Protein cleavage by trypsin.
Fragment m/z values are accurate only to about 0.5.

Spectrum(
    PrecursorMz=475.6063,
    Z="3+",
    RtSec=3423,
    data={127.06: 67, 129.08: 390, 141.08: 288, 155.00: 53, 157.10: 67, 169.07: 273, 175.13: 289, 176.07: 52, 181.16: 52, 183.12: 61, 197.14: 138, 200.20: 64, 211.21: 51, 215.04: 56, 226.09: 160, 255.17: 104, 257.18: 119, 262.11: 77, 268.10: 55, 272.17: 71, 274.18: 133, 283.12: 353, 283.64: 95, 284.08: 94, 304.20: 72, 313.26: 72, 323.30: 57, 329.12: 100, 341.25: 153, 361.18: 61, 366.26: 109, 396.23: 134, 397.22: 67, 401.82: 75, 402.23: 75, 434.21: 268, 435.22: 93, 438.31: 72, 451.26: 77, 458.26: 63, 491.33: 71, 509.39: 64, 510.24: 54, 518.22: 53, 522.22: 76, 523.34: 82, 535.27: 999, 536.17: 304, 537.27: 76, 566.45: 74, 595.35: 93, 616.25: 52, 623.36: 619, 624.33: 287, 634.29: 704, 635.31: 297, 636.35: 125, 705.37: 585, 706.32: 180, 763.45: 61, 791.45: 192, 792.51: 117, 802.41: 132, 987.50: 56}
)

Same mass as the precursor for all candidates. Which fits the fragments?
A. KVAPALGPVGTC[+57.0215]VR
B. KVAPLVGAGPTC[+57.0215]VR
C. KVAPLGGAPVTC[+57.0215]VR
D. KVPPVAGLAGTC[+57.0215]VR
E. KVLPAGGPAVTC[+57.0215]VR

E (KVLPAGGPAVTC[+57.0215]VR). Matched fragment ions of the b and y series: 6 for A, 10 for B, 17 for C, 6 for D and 21 for E.

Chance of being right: 99%
Marked peaks: 157.10 -> y1-H2O, 175.13 -> y1, 200.20 -> a2, 255.17 -> b5++, 257.18 -> y2-NH3, 268.10 -> y4++, 274.18 -> y2, 283.64 -> b6++, 313.26 -> a3, 323.30 -> b3-H2O, 341.25 -> b3, 396.23 -> b9++, 401.82 -> y7++, 434.21 -> y3, 435.22 -> y3 iso1, 438.31 -> b4, 491.33 -> b5-H2O, 509.39 -> b5, 518.22 -> y4-NH3, 535.27 -> y4, 536.17 -> y4 iso1, 566.45 -> b6, 616.25 -> y5-H2O, 623.36 -> b7, 624.33 -> b7 iso1, 634.29 -> y5, 635.31 -> y5 iso1, 705.37 -> y6, 706.32 -> y6 iso1, 791.45 -> b9, 792.51 -> b9 iso1, 802.41 -> y7, 987.50 -> y10